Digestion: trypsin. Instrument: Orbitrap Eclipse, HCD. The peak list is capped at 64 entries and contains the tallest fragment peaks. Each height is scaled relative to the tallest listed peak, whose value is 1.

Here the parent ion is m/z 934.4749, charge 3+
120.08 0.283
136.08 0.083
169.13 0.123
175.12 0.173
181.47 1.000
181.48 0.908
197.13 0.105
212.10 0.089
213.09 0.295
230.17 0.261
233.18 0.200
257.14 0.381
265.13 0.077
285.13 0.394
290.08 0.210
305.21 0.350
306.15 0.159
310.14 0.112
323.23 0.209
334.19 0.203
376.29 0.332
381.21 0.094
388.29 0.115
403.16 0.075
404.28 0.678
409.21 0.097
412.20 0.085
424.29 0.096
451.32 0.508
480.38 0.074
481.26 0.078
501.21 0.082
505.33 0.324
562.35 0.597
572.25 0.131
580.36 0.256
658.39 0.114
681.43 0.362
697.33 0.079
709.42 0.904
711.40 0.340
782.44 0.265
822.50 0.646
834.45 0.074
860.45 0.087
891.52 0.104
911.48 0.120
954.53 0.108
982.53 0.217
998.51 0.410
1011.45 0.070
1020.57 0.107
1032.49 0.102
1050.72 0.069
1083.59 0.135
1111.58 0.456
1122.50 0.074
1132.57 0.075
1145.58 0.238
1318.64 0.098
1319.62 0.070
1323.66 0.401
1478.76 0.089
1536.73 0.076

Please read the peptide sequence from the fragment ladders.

Given a precursor m/z of 934.4749 and a charge of 3+, the neutral mass equals 2800.403 Da.

y fragments, read from the C-terminus, starting with one water and one proton (19.018):
y1 451.32: +432.30 = K(+304.21)
y2 580.36: +129.04 = E
y3 711.40: +131.04 = M
y4 782.44: +71.04 = A
y5 911.48: +129.04 = E
y6 998.51: +87.03 = S
y7 1145.58: +147.07 = F
y ion 1478.76: +333.18 = residues left unassigned
From the last y ion up to MH+: 1322.65 = residues left unassigned

Start at 1.007 (a proton) and follow the b series from the N-terminus:
b1 404.28: +403.27 = V with the terminal +304.21
b2 505.33: +101.05 = T
b3 562.35: +57.02 = G
b4 709.42: +147.07 = F
b5 822.50: +113.08 = L/I
b6 982.53: +160.03 = C(+57.02)
b7 1111.58: +129.05 = E
b9 1323.66: +212.08 = tentatively D + P, order unknown

So far the sequence reads [TMTpro]-VTGFLC[Carbamidomethyl]E[gap 212.08][gap 333.18]FSEAMEK[TMTpro], with masses in place of the unread parts. Any L could be I.

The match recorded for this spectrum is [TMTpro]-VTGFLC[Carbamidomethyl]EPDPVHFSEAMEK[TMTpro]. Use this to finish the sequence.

212.08 Da is PD, whose residues add up to 212.080.
333.18 Da is PVH, whose residues add up to 333.180.
Peptide mass: 2800.406 Da (calculated).

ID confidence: 0.99
Explained peaks:
- 709.42: b4
- 404.28: b1
- 822.50: b5
- 562.35: b3
- 451.32: y1
- 1111.58: b7
- 998.51: y6
- 1323.66: b9
- 285.13: internal HF
- 257.14: internal HF-CO
- 681.43: a4
- 305.21: whole tag
- 711.40: y3
- 376.29: a1
- 505.33: b2
- 213.09: internal PD
- 120.08: immonium F
- 782.44: y4
- 580.36: y2
- 1145.58: y7
- 982.53: b6
- 290.08: internal C[Carbamidomethyl]E
- 334.19: internal PVH
- 306.15: internal TGF
- 1083.59: a7
- 169.13: internal PV-CO
- 911.48: y5
- 310.14: internal PDP
- 954.53: a6
- 197.13: internal PV
- 409.21: internal PDPV
- 1478.76: y10
- 501.21: internal HFSE
- 697.33: internal PVHFSE
- 481.26: internal PVHF
- 403.16: internal LC[Carbamidomethyl]E